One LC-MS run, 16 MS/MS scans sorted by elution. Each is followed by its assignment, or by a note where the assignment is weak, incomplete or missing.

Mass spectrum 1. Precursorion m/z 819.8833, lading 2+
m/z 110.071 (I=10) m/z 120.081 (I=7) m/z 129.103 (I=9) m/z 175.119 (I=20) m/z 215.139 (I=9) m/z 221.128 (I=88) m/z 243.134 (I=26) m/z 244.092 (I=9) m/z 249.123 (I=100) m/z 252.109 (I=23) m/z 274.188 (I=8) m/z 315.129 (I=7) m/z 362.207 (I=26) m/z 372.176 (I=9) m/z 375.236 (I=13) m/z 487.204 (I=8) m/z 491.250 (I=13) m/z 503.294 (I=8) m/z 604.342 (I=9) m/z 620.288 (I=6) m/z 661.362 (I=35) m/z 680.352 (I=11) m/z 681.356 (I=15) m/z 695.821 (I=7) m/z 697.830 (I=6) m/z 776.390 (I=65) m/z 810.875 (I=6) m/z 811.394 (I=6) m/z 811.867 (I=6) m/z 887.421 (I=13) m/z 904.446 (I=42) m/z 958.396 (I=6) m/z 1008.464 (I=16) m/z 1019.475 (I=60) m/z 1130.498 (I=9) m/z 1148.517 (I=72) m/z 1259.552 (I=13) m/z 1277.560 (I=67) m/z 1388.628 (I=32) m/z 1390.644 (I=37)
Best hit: TFLEEDQN(deam)GTQTVR - confident
Error: -0.8 ppm
Bonds covered: 12 of 13
Order not fixed by the main ion series: T1-F2
Peak identities: {"imm F": 120.081, "y1": 175.119, "internal LE-CO": 215.139, "a2": 221.128, "internal LE": 243.134, "internal DQ": 244.092, "b2": 249.123, "y2": 274.188, "b3": 362.207, "internal LEE": 372.176, "y3": 375.236, "internal LEED": 487.204, "b4": 491.250, "y4": 503.294, "y5": 604.342, "b5": 620.288, "y6": 661.362, "y12(2+)": 695.821, "y7": 776.390, "p-H2O(2+)": 810.875, "y8-NH3": 887.421, "y8": 904.446, "y9": 1019.475, "y10-H2O": 1130.498, "y10": 1148.517, "y11-H2O": 1259.552, "y11": 1277.560, "y12": 1390.644}

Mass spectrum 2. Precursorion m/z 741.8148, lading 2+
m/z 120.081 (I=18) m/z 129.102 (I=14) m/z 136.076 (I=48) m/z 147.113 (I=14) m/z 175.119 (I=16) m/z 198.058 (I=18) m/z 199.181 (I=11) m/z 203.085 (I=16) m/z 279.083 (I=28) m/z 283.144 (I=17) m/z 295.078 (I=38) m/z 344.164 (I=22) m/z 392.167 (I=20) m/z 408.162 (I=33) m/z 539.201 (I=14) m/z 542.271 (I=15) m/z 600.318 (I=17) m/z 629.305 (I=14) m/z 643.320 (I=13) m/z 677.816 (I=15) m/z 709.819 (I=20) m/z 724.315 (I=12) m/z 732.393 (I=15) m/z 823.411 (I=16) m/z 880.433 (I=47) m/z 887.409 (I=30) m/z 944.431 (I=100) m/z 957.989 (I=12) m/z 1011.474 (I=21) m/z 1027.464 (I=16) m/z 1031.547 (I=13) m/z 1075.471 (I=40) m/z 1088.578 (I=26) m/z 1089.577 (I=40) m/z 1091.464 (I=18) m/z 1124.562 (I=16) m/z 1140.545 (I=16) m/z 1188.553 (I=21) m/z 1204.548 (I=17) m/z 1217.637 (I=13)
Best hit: MM(diox)LMGPM(ox)TGFYR - tentative / M(diox)MLMGPM(ox)TGFYR - tentative
Localization is not certain.
Peak identities (best match): {"imm F": 120.081, "imm Y": 136.076, "y1": 175.119, "b2": 295.078, "b3": 408.162, "b4": 539.201, "y4": 542.271, "y5": 643.320, "p-CH4SO(2+)": 709.819, "y7-CH4SO": 823.411, "y8-CH4SO": 880.433, "y7": 887.409, "y8": 944.431, "y9-CH4SO": 1011.474, "y9": 1075.471, "y10-CH4SO": 1124.562, "y10": 1188.553}

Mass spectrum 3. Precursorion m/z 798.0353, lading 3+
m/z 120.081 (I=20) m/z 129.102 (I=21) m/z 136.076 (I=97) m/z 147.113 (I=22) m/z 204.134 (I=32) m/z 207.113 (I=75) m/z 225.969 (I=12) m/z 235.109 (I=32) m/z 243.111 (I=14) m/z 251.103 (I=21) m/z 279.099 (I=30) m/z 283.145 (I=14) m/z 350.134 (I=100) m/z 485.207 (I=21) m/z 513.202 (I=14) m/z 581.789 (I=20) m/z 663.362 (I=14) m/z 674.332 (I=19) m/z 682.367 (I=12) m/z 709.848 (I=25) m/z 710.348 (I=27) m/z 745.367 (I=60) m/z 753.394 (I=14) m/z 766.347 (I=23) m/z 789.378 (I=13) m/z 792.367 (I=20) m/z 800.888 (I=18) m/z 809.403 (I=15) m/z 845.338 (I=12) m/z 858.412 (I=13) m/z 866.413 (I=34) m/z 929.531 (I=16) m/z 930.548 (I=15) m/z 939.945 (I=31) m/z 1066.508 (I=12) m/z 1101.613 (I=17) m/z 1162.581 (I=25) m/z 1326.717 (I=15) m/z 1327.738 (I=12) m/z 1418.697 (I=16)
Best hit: AYDYFNQAANAGNTHAM(ox)AFLGK selected as M+1 - confident
Bonds covered: 13 of 21
Order not fixed by the main ion series: A1-Y2, N10-A11, G12-H15, M17-L20
Peak identities: {"imm F": 120.081, "y1-H2O": 129.102, "imm Y": 136.076, "y1": 147.113, "y2": 204.134, "a2": 207.113, "b2": 235.109, "internal NQ": 243.111, "internal YD-CO": 251.103, "internal YD": 279.099, "b3": 350.134, "a4": 485.207, "b4": 513.202, "y11(2+)": 581.789, "y13(2+)": 674.332, "y6": 682.367, "y14(2+)": 709.848, "y14(2+) isotope": 710.348, "y15(2+)": 745.367, "y7": 753.394, "y16-NH3(2+)": 800.888, "y16(2+)": 809.403, "y17(2+)": 866.413, "y18(2+)": 939.945, "y11": 1162.581, "y14": 1418.697}

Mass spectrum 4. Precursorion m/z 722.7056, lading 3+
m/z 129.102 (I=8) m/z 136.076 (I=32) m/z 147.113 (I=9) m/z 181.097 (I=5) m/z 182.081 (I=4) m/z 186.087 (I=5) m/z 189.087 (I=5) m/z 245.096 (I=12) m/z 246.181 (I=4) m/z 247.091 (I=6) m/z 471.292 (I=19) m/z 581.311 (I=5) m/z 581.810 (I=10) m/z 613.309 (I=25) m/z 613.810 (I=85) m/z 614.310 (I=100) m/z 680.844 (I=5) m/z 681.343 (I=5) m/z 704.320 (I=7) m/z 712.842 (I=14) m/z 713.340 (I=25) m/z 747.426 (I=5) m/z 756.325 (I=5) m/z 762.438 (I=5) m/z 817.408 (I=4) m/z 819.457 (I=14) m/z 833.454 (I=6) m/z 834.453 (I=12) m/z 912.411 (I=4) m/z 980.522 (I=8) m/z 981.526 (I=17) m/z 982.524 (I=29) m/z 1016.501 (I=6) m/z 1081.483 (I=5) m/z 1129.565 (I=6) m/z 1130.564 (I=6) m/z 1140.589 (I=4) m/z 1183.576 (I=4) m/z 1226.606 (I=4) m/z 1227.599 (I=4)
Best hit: KHEALMSDLSAYGSSIQSLK selected as M+1 - fairly confident
Bonds covered: 5 of 19
Order not fixed by the main ion series: K1-L9, S10-A11, S14-L19
Peak identities: {"y1-H2O": 129.102, "imm Y": 136.076, "y1": 147.113, "y7": 762.438, "y8": 819.457, "y9": 982.524, "y11": 1140.589, "b11": 1183.576}

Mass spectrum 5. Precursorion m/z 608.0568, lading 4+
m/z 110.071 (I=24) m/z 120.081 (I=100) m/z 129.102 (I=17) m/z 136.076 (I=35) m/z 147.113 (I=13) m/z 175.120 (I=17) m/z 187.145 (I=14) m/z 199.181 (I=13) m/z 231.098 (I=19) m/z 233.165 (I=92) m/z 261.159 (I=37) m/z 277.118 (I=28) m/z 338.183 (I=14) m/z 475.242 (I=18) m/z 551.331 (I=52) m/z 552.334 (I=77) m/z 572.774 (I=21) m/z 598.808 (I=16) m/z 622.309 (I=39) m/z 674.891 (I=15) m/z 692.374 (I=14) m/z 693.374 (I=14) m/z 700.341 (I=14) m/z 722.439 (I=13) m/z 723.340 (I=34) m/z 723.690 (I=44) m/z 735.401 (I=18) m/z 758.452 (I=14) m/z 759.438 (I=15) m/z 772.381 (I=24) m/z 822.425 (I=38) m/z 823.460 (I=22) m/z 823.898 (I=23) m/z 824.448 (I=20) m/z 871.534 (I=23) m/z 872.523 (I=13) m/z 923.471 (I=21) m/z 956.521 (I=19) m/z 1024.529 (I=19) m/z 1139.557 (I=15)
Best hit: LFAEAIHHAGELDTTSLFHYR selected as M+1 - confident
Bonds covered: 12 of 20
Order not fixed by the main ion series: A3-H7, H8-L12
Peak identities: {"imm H": 110.071, "imm F": 120.081, "imm Y": 136.076, "y1": 175.120, "a2": 233.165, "b2": 261.159, "y2": 338.183, "y3": 475.242, "y4": 622.309, "y5": 735.401, "y20(3+)": 772.381, "y6": 822.425, "y14(2+)": 823.898, "y7": 923.471, "y8": 1024.529, "y9": 1139.557}

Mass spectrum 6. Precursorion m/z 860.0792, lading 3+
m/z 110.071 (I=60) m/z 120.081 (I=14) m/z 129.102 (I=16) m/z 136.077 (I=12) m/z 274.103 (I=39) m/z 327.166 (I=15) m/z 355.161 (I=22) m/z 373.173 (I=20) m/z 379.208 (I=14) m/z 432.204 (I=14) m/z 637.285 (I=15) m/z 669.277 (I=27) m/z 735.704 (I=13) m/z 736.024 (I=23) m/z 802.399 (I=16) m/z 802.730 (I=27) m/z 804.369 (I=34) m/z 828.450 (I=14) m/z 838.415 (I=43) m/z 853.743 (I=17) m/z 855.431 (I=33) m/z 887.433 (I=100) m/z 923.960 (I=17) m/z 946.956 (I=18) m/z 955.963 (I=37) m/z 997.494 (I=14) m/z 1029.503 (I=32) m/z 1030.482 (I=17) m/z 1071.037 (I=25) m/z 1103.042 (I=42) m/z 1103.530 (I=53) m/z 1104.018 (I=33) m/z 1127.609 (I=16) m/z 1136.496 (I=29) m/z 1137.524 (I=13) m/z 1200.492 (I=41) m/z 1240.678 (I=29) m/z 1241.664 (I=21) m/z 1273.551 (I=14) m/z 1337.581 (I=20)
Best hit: GDTVFFHPLLIHGSGM(ox)NETEGFR selected as M+1 - fairly confident
Bonds covered: 10 of 22
Order not fixed by the main ion series: G1-D2, P8-L10, G13-E20, G21-R23
Peak identities: {"imm H": 110.071, "imm F": 120.081, "b3": 274.103, "b4-H2O": 355.161, "b4": 373.173, "y3": 379.208, "internal FFH": 432.204, "y12-CH4SO(2+)": 637.285, "y12(2+)": 669.277, "y21(3+)": 802.399, "y21(3+) isotope": 802.730, "b7": 804.369, "p-CH4SO(3+)": 838.415, "p-H2O(3+)": 853.743, "y16-CH4SO(2+)": 855.431, "y16(2+)": 887.433, "y17-CH4SO(2+)": 923.960, "y17-H2O(2+)": 946.956, "y17(2+)": 955.963, "y18-CH4SO(2+)": 997.494, "y18(2+)": 1029.503, "y19-CH4SO(2+)": 1071.037, "y19(2+)": 1103.042, "b10": 1127.609, "y11-CH4SO": 1136.496, "y11": 1200.492, "b11": 1240.678, "y12-CH4SO": 1273.551}

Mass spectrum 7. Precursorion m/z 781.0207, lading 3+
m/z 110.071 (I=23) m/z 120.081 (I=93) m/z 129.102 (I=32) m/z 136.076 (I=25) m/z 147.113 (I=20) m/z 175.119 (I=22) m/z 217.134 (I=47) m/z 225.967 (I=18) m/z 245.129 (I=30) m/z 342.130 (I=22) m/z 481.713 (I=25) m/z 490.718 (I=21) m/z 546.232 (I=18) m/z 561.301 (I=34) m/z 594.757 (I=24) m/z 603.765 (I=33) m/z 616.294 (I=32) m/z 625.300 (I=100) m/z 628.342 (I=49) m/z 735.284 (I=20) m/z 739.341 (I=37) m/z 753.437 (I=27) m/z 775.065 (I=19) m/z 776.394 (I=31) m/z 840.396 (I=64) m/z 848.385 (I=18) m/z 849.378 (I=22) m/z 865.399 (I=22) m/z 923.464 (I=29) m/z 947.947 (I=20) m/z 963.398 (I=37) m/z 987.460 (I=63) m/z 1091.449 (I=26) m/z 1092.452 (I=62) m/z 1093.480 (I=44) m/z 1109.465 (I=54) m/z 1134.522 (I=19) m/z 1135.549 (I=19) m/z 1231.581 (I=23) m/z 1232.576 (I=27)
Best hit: QWGHNELDEPFFTNPAM(ox)YK selected as M+1 - confident
Bonds covered: 9 of 18
Order not fixed by the main ion series: Q1-L7, P15-Y18
Peak identities: {"imm H": 110.071, "imm F": 120.081, "y1-H2O": 129.102, "imm Y": 136.076, "y1": 147.113, "internal PF-CO": 217.134, "internal PF": 245.129, "internal DEP": 342.130, "b8-H2O(2+)": 481.713, "b8(2+)": 490.718, "b9-H2O(2+)": 546.232, "y5-CH4SO": 561.301, "b10-H2O(2+)": 594.757, "b10(2+)": 603.765, "y10(2+)": 616.294, "y5": 625.300, "b6-NH3": 735.284, "y6": 739.341, "y7-CH4SO": 776.394, "y7": 840.396, "b14-H2O(2+)": 849.378, "b7": 865.399, "y8-CH4SO": 923.464, "b8-NH3": 963.398, "y8": 987.460, "b9-H2O": 1091.449, "b9-NH3": 1092.452, "b9": 1109.465, "y9": 1134.522, "y10": 1231.581, "y10 isotope": 1232.576}

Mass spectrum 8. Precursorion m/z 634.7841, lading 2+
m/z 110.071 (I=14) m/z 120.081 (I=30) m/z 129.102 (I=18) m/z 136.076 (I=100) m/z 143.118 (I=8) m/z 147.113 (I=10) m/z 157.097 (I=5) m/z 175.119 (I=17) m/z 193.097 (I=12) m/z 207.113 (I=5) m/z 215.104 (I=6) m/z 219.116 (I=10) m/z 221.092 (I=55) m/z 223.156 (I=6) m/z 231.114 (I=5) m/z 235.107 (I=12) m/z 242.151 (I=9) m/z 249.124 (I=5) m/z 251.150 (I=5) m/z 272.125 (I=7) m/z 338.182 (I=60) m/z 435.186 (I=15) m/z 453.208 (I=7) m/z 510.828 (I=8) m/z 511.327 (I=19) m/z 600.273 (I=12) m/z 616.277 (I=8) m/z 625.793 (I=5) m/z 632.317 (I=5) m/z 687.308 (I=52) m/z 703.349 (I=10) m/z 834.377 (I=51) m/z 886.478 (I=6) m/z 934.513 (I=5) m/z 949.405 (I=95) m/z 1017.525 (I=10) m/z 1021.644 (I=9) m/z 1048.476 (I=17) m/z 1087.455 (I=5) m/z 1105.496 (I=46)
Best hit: YGVDFSFDYR - confident
Error: +2.1 ppm
Bonds covered: 9 of 9
Termini: one end was not made by the enzyme
Order not fixed by the main ion series: none
Peak identities: {"imm F": 120.081, "internal GV-CO": 129.102, "imm Y": 136.076, "internal GV": 157.097, "y1": 175.119, "a2": 193.097, "internal FS-CO": 207.113, "internal VD": 215.104, "b2": 221.092, "internal FS": 235.107, "internal GVD": 272.125, "y2": 338.182, "b4": 435.186, "y3": 453.208, "y4": 600.273, "y5": 687.308, "y6": 834.377, "y7": 949.405, "y8": 1048.476, "y9": 1105.496}

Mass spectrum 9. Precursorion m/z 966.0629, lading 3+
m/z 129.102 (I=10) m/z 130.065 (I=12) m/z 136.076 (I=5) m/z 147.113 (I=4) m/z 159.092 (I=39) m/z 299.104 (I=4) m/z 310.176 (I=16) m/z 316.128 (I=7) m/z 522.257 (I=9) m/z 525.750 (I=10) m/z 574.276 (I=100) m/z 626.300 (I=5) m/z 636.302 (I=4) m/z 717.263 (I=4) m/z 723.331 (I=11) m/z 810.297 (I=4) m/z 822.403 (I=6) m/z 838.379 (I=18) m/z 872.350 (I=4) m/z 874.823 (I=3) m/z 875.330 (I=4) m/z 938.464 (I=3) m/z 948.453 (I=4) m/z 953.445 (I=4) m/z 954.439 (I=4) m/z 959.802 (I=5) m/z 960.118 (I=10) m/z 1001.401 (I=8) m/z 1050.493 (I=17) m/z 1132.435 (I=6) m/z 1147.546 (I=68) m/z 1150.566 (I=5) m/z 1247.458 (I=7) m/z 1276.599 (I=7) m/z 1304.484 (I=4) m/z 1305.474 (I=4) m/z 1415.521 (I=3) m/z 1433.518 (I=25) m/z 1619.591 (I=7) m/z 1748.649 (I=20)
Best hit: KPDDWDDEMDGEWEPPMVSNPDYK selected as M+1 - confident
Bonds covered: 16 of 23
Order not fixed by the main ion series: K1-D7, P21-D22
Peak identities: {"y1-H2O": 129.102, "imm Y": 136.076, "y1": 147.113, "imm W": 159.092, "y2": 310.176, "internal EW": 316.128, "y4": 522.257, "y9(2+)": 525.750, "y10(2+)": 574.276, "internal PPMVSN": 626.300, "y5": 636.302, "b12(2+)": 717.263, "y6": 723.331, "b13(2+)": 810.297, "y7": 822.403, "b7": 872.350, "b14(2+)": 874.823, "b14(2+) isotope": 875.330, "y8": 953.445, "b8": 1001.401, "y9": 1050.493, "b9": 1132.435, "y10": 1147.546, "b10": 1247.458, "y11": 1276.599, "b11": 1304.484, "b12-H2O": 1415.521, "b12": 1433.518, "b13": 1619.591, "b14": 1748.649}

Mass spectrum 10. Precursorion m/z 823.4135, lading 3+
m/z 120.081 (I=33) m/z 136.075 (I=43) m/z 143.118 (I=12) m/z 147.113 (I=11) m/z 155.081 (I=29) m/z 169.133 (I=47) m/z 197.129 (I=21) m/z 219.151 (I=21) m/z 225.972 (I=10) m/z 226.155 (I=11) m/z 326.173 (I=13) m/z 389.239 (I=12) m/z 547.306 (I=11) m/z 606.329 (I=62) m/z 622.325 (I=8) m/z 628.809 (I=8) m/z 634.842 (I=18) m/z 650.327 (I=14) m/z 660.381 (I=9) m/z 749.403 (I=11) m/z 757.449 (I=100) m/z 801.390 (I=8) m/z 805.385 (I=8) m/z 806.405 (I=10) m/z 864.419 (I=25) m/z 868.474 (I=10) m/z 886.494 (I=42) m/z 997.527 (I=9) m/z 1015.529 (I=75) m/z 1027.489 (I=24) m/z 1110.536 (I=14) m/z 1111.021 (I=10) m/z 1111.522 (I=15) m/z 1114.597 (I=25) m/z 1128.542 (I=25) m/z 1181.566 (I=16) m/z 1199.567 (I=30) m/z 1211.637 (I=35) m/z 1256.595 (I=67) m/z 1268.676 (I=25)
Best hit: GLGADHVVDYTAGPVEEPLSALEK selected as M+1 - confident
Bonds covered: 15 of 23
Order not fixed by the main ion series: G1-V7, S20-A21, L22-E23
Peak identities: {"imm Y": 136.075, "a2": 143.118, "y1": 147.113, "internal GP": 155.081, "internal PV-CO": 169.133, "internal PV": 197.129, "internal PVE": 326.173, "y3": 389.239, "y5": 547.306, "y11(2+)": 606.329, "b13(2+)": 628.809, "y12(2+)": 634.842, "b7": 650.327, "y6": 660.381, "b8": 749.403, "y7": 757.449, "b9": 864.419, "y8-H2O": 868.474, "y8": 886.494, "y9-H2O": 997.527, "y9": 1015.529, "b10": 1027.489, "b11-H2O": 1110.536, "y10": 1114.597, "b11": 1128.542, "b12-H2O": 1181.566, "b12": 1199.567, "y11": 1211.637, "b13": 1256.595, "y12": 1268.676}

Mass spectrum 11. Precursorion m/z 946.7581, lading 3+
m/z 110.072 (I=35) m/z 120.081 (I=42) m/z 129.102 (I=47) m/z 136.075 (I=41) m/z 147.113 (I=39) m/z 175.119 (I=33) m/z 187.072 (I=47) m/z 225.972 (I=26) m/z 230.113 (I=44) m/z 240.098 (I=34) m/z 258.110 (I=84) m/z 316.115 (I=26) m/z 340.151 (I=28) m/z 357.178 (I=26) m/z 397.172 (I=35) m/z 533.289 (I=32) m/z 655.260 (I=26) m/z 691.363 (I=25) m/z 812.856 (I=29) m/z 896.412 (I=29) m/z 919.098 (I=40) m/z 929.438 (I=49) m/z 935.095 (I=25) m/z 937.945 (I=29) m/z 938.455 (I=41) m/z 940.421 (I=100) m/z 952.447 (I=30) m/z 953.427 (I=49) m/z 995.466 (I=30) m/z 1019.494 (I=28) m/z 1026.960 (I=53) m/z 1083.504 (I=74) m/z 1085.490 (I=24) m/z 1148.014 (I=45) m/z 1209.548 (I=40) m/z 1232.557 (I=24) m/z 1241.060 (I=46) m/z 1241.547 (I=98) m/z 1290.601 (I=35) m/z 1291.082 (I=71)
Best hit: QEVGEELFDEAHEQLMNM(ox)SSLQEK selected as M+1 - fairly confident
Bonds covered: 9 of 23
Order not fixed by the main ion series: Q1-E2, G4-E5, D9-M16, N17-M18, S19-E23
Peak identities: {"imm H": 110.072, "imm F": 120.081, "y1-H2O": 129.102, "y1": 147.113, "internal GE": 187.072, "a2": 230.113, "b2-H2O": 240.098, "b2": 258.110, "internal GEE": 316.115, "b3-NH3": 340.151, "b3": 357.178, "b4-NH3": 397.172, "b6-NH3": 655.260, "y6": 691.363, "b14-NH3(2+)": 812.856, "p-H2O(3+)": 940.421, "y8": 952.447, "y16(2+)": 953.427, "y9-CH4SO": 1019.494, "y17(2+)": 1026.960, "y18(2+)": 1083.504, "y19(2+)": 1148.014, "y21-NH3(2+)": 1232.557, "y21(2+)": 1241.060, "y22(2+)": 1290.601}

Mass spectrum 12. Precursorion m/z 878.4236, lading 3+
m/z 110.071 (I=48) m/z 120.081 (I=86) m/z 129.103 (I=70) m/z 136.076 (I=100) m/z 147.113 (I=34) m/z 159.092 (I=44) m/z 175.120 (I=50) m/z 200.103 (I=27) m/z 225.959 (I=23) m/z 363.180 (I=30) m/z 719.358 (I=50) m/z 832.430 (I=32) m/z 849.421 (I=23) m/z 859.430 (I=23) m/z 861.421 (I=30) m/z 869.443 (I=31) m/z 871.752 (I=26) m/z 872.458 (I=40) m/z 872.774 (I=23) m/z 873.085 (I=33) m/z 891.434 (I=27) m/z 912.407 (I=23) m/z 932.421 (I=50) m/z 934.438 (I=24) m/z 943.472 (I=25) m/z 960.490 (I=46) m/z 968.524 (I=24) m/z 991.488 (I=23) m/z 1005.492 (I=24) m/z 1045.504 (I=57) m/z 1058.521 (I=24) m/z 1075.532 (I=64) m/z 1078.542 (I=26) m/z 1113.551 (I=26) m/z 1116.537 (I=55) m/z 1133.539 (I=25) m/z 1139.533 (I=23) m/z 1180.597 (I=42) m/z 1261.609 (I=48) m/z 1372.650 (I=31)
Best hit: YTEH(cam)STVGLAQQWDQLDQLGMR - doubtful / (cam)-YTEHSTVGLAQQWDQLDQLGMR - doubtful
Localization is not certain.
Peak identities (best match): {"imm H": 110.071, "imm Y": 136.076, "imm W": 159.092, "y1": 175.120, "internal AQ": 200.103, "y3": 363.180, "y6": 719.358, "y7": 832.430, "b8": 932.421, "y8-NH3": 943.472, "y8": 960.490, "b9": 1045.504, "y9": 1075.532, "b10": 1116.537, "y10": 1261.609, "b12": 1372.650}

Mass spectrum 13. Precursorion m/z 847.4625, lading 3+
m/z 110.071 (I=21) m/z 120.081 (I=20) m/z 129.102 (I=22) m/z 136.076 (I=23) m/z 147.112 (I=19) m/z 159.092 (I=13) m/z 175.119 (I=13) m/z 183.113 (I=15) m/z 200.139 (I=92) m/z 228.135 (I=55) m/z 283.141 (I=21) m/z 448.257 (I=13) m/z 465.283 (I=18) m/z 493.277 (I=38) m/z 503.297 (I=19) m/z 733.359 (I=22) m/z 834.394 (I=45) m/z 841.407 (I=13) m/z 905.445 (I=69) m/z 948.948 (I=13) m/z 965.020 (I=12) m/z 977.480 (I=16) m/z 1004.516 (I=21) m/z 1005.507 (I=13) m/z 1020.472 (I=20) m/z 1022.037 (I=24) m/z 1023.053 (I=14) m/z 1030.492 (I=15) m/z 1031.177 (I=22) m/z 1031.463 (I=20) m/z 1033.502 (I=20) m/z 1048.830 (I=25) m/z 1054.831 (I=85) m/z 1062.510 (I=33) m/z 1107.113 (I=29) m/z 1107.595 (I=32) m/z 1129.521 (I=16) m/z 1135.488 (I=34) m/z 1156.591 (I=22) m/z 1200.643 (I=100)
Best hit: GGIVGINSFGFGGSNVHIILRPAEK selected as M+1 - tentative
Peak identities: {"imm H": 110.071, "imm F": 120.081, "y1-H2O": 129.102, "y1": 147.112, "a3": 200.139, "b3": 228.135, "y18(2+)": 965.020, "y19(2+)": 1022.037}

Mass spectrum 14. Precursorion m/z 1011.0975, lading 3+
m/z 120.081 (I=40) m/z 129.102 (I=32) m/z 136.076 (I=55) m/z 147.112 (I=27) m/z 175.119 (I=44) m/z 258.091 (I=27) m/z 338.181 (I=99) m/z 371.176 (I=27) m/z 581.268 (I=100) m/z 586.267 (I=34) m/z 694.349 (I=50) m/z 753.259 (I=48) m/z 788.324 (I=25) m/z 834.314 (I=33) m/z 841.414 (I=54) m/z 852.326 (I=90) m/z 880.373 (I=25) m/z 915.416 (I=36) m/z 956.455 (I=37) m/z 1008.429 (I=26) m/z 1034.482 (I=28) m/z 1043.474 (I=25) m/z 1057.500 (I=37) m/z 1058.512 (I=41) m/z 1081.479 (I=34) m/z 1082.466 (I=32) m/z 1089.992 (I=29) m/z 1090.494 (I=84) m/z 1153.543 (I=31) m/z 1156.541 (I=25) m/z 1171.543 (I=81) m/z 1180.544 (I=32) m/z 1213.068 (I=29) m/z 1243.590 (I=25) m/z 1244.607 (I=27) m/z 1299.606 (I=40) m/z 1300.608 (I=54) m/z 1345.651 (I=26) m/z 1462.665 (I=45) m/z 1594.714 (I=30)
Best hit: VC(cam)DSGSM(ox)VPC(cam)LSQMYQNTDFLGADYR selected as M+1 - fairly confident
Bonds covered: 12 of 25
Order not fixed by the main ion series: V1-M7, P9-M14, G22-D24
Peak identities: {"imm F": 120.081, "imm Y": 136.076, "y1": 175.119, "internal PC(cam)": 258.091, "y2": 338.181, "internal PC(cam)L": 371.176, "y5": 581.268, "y10(2+)": 586.267, "y6": 694.349, "b7": 753.259, "b8-CH4SO": 788.324, "b8-H2O": 834.314, "y7": 841.414, "b8": 852.326, "y8": 956.455, "y9": 1057.500, "y9 isotope": 1058.512, "y18-NH3(2+)": 1081.479, "y18(2+)": 1089.992, "y18(2+) isotope": 1090.494, "y10-H2O": 1153.543, "y10": 1171.543, "y11": 1299.606, "y11 isotope": 1300.608, "y12": 1462.665}

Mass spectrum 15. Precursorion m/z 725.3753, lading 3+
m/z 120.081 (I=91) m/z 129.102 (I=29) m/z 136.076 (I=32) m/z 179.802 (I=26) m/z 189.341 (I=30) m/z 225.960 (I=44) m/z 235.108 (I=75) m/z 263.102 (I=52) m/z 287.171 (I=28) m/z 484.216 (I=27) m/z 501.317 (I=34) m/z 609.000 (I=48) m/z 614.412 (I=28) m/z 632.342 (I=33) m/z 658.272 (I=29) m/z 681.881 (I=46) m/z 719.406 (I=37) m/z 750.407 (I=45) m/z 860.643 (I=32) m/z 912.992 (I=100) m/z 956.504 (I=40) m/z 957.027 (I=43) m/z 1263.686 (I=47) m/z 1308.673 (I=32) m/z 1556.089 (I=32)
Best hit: DFSPEVHVAMDK(cam)FLAALAR - doubtful / DFSPEVHVAMD(cam)KFLAALAR - doubtful / DFSPEVHVAM(cam)DKFLAALAR - doubtful
Localization is not certain.
Peak identities (best match): {"imm F": 120.081, "a2": 235.108, "b2": 263.102, "y5": 501.317, "y16(3+)": 609.000, "y11(2+)": 632.342, "y12(2+)": 681.881, "y13(2+)": 750.407, "y16(2+)": 912.992, "y17(2+)": 956.504, "y11": 1263.686}

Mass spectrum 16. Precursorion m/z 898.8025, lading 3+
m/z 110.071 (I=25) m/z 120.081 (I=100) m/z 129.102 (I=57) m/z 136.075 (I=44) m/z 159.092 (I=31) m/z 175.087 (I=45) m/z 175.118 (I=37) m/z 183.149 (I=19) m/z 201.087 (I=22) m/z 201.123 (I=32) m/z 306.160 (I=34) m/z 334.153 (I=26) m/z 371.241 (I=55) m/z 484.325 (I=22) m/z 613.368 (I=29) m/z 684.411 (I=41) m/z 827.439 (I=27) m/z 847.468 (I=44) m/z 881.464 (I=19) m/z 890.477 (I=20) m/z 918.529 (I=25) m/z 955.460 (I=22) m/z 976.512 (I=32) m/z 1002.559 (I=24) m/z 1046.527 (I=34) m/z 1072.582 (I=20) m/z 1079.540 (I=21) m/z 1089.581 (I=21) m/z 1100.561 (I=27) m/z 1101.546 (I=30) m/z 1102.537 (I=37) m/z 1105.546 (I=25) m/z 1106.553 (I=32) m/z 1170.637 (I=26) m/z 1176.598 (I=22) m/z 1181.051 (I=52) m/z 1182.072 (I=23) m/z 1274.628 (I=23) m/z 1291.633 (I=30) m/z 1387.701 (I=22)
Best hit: AELPVHELLSVLTDAEEYAELPVR selected as M+1 - confident
Bonds covered: 13 of 23
Order not fixed by the main ion series: A1-E2, L3-L9, V11-T13, P22-V23
Peak identities: {"imm H": 110.071, "imm Y": 136.075, "y1": 175.118, "b2": 201.087, "y3": 371.241, "y4": 484.325, "y5": 613.368, "y6": 684.411, "y7": 847.468, "y8": 976.512, "b9": 1002.559, "b10": 1089.581, "y9": 1105.546, "y9 isotope": 1106.553, "b11-H2O": 1170.637, "y10": 1176.598, "y11": 1291.633}

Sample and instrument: The biological material was derived from Scophthalmus maximus. Recorded for this sample: material: liver lipid droplets; time: 48 hours post-injection; treatment: PBS injection (control). Enzymatic digestion was performed using trypsin. Instrument used: Q Exactive HF. Fragmentation used: HCD.